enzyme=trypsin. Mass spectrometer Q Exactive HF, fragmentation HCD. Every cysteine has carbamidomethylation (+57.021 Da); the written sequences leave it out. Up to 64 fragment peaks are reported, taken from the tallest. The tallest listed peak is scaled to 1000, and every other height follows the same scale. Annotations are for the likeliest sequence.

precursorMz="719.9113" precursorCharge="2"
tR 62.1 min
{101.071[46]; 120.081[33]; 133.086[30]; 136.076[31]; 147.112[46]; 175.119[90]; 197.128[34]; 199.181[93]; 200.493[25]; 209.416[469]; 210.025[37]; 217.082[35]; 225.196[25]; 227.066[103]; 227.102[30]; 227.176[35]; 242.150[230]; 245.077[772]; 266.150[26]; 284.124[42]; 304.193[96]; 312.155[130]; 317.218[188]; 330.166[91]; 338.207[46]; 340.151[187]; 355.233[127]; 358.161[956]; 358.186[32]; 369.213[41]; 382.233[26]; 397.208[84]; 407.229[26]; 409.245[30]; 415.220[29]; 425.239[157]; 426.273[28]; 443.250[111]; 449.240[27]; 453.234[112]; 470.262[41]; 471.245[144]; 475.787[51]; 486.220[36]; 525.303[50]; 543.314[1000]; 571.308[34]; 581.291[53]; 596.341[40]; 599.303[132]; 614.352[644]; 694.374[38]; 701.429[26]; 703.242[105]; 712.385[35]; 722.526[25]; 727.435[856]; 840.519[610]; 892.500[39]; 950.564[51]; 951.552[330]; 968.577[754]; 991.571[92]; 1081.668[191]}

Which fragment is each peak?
{"147.112": "y1", "317.218": "y3", "543.314": "y5", "614.352": "y6", "727.435": "y7", "840.519": "y8", "968.577": "y9", "1081.668": "y10", "245.077": "b2", "358.161": "b3", "471.245": "b4", "599.303": "b5", "712.385": "b6", "525.303": "y5-H2O", "596.341": "y6-H2O", "950.564": "y9-H2O", "951.552": "y9-NH3", "475.787": "y9-H2O(2+)", "227.066": "b2-H2O", "340.151": "b3-H2O", "453.234": "b4-H2O", "581.291": "b5-H2O", "694.374": "b6-H2O", "217.082": "a2", "330.166": "a3", "443.250": "a4", "571.308": "a5", "199.181": "internal-LI-CO", "227.102": "internal-PE", "227.176": "internal-LI", "242.150": "internal-IQ", "284.124": "internal-PEG", "355.233": "internal-LIQ", "397.208": "internal-PEGL", "426.273": "internal-QILA", "470.262": "internal-DLIQ", "101.071": "Q immonium"}

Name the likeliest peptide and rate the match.
EDLIQILAPEGLK - secure

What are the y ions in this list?
y1, y3, y5, y6, y7, y8, y9 and y10.